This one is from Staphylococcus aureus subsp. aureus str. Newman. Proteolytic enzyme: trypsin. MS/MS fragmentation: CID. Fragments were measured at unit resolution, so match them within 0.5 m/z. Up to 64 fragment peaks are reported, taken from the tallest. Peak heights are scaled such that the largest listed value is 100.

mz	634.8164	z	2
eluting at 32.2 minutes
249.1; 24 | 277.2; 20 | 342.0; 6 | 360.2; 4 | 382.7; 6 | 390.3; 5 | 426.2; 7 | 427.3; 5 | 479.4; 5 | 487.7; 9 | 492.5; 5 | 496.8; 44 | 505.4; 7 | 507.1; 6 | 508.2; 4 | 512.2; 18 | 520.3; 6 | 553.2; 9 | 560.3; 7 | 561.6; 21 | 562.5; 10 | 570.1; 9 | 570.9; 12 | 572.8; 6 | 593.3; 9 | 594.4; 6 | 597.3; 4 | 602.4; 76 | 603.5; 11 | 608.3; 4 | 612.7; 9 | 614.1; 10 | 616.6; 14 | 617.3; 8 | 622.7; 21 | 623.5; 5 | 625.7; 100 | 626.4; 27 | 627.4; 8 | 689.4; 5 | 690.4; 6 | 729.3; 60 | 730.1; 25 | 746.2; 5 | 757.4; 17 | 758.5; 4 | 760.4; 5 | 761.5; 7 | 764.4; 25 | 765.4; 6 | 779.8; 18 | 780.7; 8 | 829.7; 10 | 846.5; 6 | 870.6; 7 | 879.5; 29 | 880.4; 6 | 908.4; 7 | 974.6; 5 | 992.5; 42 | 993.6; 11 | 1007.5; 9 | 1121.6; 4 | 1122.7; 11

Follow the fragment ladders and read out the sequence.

The precursor appears at m/z 634.8164 with charge 2+; its neutral mass is 1267.618 Da.

y series, read from the C-terminus, starting from water plus a proton (19.018):
y? 512.2: +493.2 = residues left unassigned
y? 764.4: +252.2 = a gap that fits D + H (order open)
y? 879.5: +115.1 = D
y? 992.5: +113.0 = L/I
From the end of the y ladder to the whole peptide (MH+): 276.1 = a gap that fits E + F, or E + M(+15.99), or L/I + Y (order open)

b ladder, starting at 1.007 for a proton, read from the N-terminus:
b2 277.2: +276.2 = a gap that fits E + F, or E + M(+15.99), or L/I + Y (order open)
b3 390.3: +113.1 = L/I
b4 505.4: +115.1 = D
b6 757.4: +252.0 = a gap that fits D + H (order open)
b7 870.6: +113.2 = L/I
b8 1007.5: +136.9 = H
b9 1122.7: +115.2 = D
Going from the last b ion to the whole peptide (MH+ minus water): 127.9 = K/Q

What the steps support is [gap 276.2]LD[gap 252.0]LHD(K/Q); they leave the rest open. L is written for L/I.

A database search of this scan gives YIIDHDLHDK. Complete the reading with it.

The gap of 276.2 is YI, calculated 276.147.
The gap of 252.0 is HD, calculated 252.086.
Calculated mass 1267.620 Da; observed 1267.618 Da.

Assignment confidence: confident, 99%
Explained peaks: {"249.1": "a_2", "277.2": "b_2", "390.3": "b_3", "487.7": "y_8-H2O 2+", "496.8": "y_8 2+", "505.4": "b_4", "512.2": "y_4", "625.7": "precursor-H2O 2+", "757.4": "b_6", "758.5": "b_6 isotope", "764.4": "y_6", "765.4": "y_6 isotope", "870.6": "b_7", "879.5": "y_7", "880.4": "y_7 isotope", "974.6": "y_8-H2O", "992.5": "y_8", "993.6": "y_8 isotope", "1007.5": "b_8", "1122.7": "b_9"}